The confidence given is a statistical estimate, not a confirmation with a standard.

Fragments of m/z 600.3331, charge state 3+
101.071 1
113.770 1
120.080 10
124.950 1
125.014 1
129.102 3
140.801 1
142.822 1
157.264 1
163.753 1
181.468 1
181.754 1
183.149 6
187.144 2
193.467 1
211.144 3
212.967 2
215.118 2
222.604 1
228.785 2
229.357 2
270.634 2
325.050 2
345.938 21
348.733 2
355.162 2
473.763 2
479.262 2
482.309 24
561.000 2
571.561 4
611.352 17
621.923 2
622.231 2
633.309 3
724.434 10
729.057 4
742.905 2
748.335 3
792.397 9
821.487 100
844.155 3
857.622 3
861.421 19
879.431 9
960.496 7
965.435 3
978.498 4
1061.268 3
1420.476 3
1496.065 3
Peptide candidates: {"IDLHNQASVPLEPRPL": "90%"}
Modifications: none
Elemental formula: C80H131N23O24
Calculated monoisotopic mass: 1797.9737 Da
Explained intensity: 64%
Bond coverage: 7 of 15
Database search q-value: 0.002
Order not shown by the fragments: I1-H4, N5-A7, P13-L16
What each peak is: {"101.071": "imm(Q)", "211.144": "y2-H2O", "479.262": "b4", "482.309": "y4", "611.352": "y5", "724.434": "y6", "792.397": "b7", "821.487": "y7", "861.421": "b8-H2O", "879.431": "b8", "960.496": "b9-H2O", "978.498": "b9"}

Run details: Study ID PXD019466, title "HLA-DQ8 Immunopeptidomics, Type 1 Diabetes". The biological source of the sample is Homo sapiens. Recorded for this sample: material: B lymphoblastoid cells (EBV-transformed), HLA-DQ8 immunopurified peptides; extract: anti-HLA-DQ immunoaffinity, acid elution. The peptides were not produced by a protease digestion step. The mass spectrometer used for acquisition was Orbitrap Fusion.